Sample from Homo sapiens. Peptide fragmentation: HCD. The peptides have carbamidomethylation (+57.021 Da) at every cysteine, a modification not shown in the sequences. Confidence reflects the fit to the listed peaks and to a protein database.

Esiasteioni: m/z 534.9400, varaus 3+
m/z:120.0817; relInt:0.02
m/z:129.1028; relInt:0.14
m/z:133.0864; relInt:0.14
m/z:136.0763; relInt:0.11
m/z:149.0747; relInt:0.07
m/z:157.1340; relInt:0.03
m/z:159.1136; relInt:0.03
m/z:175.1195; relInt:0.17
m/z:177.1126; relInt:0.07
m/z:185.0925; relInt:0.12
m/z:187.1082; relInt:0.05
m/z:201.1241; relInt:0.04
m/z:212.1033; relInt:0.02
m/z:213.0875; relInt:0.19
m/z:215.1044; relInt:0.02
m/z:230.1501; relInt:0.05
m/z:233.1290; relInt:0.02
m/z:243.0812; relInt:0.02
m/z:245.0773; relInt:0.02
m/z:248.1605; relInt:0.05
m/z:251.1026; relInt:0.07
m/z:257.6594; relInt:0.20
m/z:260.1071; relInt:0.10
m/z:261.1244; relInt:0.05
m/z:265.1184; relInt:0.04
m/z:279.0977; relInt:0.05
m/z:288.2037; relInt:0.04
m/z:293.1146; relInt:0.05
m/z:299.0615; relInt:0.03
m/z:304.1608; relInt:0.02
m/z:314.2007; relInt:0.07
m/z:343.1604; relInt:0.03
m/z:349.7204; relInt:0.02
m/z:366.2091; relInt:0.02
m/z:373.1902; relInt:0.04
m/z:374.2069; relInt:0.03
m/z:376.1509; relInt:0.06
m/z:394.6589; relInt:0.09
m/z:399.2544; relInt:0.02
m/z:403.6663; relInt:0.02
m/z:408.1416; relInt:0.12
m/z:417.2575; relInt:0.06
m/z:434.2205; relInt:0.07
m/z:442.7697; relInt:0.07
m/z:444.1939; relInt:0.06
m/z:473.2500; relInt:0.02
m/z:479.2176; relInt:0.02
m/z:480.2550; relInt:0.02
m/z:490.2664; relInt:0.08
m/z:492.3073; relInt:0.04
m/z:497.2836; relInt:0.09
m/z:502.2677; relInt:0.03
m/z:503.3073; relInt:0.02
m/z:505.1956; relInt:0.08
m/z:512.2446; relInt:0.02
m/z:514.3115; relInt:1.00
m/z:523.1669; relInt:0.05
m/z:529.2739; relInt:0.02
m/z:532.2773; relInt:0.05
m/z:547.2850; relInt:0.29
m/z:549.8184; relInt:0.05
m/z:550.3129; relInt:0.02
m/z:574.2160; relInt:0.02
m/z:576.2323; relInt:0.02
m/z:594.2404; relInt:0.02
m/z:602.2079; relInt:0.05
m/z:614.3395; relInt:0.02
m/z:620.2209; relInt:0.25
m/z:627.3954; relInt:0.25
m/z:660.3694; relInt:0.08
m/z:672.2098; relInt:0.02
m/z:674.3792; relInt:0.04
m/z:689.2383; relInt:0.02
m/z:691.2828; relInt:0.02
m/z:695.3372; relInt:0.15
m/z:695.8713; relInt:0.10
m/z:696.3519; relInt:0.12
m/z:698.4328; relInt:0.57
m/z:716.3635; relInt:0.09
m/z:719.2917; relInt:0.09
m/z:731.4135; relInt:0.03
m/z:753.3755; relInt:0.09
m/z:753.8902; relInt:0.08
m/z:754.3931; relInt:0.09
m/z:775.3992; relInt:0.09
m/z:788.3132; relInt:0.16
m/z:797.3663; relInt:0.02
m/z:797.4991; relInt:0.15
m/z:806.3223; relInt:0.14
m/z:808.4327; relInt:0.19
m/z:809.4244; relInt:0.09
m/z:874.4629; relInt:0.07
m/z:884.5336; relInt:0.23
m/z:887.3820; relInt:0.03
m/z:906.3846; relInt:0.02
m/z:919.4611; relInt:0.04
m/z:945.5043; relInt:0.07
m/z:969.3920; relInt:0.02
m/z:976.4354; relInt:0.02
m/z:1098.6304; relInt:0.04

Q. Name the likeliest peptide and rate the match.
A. PDYEDVSVALPNKR [0.90]

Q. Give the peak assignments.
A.
514.31: y4
698.43: y6
620.22: b5
627.40: y5
884.53: y8
257.66: y4^2
213.09: b2
175.12: y1
788.31: b7-H2O
797.50: y7
806.32: b7
185.09: a2
408.14: internal-DYE
136.08: imm. Y
695.87: y12^2
719.29: b6
497.28: y4-NH3
505.20: b4
251.10: internal-DY-CO
314.20: y5^2
442.77: y8^2
417.26: y3
376.15: b3
523.17: internal-DYED
293.11: internal-YE
279.10: internal-DY
549.82: y10^2
187.11: internal-VS
602.21: b5-H2O
492.31: y9^2
1098.63: y10
265.12: internal-YE-CO
159.11: internal-VS-CO
887.38: b8-H2O
212.10: internal-PN
349.72: y6^2
245.08: internal-ED
976.44: b9
399.25: y7^2
614.34: y11^2
529.27: parent-NH3^3
215.10: internal-DV

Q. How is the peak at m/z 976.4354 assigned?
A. mz=976.4354; ion=b9; description=the first 9 residues (PDYEDVSVA), charge 1+